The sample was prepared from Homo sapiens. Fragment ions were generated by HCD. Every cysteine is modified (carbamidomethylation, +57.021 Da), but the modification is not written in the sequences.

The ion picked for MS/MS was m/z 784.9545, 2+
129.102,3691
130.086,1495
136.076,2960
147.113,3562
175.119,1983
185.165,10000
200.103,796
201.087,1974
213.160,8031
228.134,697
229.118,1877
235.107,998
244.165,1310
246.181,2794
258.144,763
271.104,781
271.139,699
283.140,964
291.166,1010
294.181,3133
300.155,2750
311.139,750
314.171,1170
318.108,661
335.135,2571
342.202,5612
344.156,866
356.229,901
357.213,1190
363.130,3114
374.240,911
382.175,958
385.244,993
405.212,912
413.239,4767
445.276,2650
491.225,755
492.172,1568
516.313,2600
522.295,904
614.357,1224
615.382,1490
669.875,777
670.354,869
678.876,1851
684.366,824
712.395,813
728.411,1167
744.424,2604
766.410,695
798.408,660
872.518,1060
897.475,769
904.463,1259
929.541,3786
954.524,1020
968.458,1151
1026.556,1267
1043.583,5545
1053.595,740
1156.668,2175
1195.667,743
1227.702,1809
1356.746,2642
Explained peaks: y1+ (147.113) | y2+ (246.181) | y3+ (374.240) | y4+ (445.276) | y5+ (516.313) | y6+ (615.382) | y7+ (744.424) | y8+ (872.518) | y9+ (929.541) | y10+ (1043.583) | y10++ (522.295) | y11+ (1156.668) | y12+ (1227.702) | y12++ (614.357) | y13+ (1356.746) | y13++ (678.876) | y14++ (728.411) | b2+ (213.160) | b3+ (342.202) | b4+ (413.239) | b9+ (954.524) | b10+ (1053.595) | b12+ (1195.667) | y1-H2O+ (129.102) | y1-NH3+ (130.086) | y3-H2O+ (356.229) | y3-NH3+ (357.213) | y10-NH3+ (1026.556) | y13-H2O++ (669.875) | a2+ (185.165) | a4+ (385.244) | AQ internal (200.103) | EA internal (201.087) | LN internal (228.134) | VE internal (229.118) | KE internal (258.144) | AAQ internal (271.139) | VEA internal (300.155) | EAL internal (314.171)
Candidate peptides: {"IVEALNGKEVAAQVK": "99%"}
Modified residues: none
Chemical formula: C69H121N19O22
Calculated monoisotopic mass: 1567.8934 Da
Bond coverage: 14 of 14
Protein: Parkinson disease protein 7 (PARK7, Q99497)
Protein positions: 168-182
Species: Homo sapiens
Residues the ladder does not order: none